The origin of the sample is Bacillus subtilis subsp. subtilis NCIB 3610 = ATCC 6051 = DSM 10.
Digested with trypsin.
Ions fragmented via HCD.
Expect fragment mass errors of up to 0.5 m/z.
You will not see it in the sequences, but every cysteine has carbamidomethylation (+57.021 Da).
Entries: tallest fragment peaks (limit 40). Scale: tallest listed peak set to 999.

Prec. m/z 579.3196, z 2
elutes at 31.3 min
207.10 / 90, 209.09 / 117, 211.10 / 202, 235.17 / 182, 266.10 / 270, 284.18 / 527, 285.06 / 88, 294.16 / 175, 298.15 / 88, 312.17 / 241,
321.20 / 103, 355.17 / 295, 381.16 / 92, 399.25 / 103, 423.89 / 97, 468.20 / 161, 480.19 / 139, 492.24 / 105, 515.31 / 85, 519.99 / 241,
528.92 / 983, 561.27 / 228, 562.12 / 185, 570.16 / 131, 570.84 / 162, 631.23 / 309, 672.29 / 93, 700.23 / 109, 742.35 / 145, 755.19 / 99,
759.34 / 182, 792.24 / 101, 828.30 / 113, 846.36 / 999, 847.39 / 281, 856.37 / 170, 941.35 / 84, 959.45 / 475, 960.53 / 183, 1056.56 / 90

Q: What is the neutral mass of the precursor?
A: 1156.625 Da; that is (m/z − 1.00728) times 2.

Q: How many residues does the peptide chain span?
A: Residue count: 10.

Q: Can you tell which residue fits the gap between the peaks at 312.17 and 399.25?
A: The difference is 87.08, which corresponds to serine (S), residue mass 87.03.

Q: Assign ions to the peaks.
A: 846.36 y7; 528.92 y9^2; 284.18 y2 or a3; 959.45 y8; 631.23 y5; 355.17 y3; 847.39 y7 13C; 266.10 y2-H2O; 312.17 b3; 960.53 y8 13C; 759.34 y6; 294.16 b3-H2O; 856.37 b8-H2O; 468.20 y4; 742.35 y6-NH3; 480.19 y8^2; 570.16 precursor-H2O^2; 399.25 b4; 423.89 y7^2; 672.29 b6-H2O; 381.16 b4-H2O; 1056.56 y9

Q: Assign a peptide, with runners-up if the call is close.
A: TPLSQYLAHK [confident, 99%]